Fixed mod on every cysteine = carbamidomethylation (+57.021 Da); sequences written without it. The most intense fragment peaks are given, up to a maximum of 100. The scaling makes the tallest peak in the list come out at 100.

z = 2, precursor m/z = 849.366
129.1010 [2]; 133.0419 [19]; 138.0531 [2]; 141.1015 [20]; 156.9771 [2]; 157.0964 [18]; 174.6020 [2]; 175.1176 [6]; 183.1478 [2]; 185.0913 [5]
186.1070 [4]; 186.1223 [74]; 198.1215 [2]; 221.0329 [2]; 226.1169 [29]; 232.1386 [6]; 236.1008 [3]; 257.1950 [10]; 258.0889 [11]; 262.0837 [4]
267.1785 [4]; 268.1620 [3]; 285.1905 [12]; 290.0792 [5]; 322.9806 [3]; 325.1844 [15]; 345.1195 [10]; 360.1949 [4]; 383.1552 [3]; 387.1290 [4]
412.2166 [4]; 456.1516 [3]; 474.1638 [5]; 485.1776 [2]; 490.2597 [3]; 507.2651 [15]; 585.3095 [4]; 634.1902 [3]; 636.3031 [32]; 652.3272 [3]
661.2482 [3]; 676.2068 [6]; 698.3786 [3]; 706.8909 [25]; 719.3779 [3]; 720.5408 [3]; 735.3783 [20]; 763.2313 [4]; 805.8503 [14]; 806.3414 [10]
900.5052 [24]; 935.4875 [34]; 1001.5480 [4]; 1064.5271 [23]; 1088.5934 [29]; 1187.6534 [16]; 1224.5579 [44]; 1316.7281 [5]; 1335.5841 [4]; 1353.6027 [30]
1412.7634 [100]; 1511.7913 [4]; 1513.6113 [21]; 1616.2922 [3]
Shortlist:
  SPCECESLVEFQGR 0.99
Mods: only the fixed ones
Formula: C69H108N20O26S2
Calculated mass: 1696.7185 Da
Taxon: Homo sapiens
Observed mass: 1696.717 Da
Stretches of unproven order: S7-L8
Ions assigned: 133.0419 imm. C(cam), 157.0964 a2, 175.1176 y1, 185.0913 b2, 232.1386 y2, 345.1195 b3, 360.1949 y3, 387.1290 int. PCE, 456.1516 b4-H2O, 474.1638 b4, 507.2651 y4, 634.1902 b5, 636.3031 y5, 735.3783 y6, 763.2313 b6, 805.8503 y13^2, 935.4875 y8, 1064.5271 y9, 1224.5579 y10, 1335.5841 y11-H2O, 1353.6027 y11, 1513.6113 y12

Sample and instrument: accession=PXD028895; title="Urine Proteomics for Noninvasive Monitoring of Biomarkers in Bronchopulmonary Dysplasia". Sample from Homo sapiens. Sample details: material: urine; time: within 72 hours of birth; extract: MStern Blotting tryptic digest. Proteolysis was carried out with trypsin. Spectra were acquired by HCD fragmentation; the instrument was Q Exactive.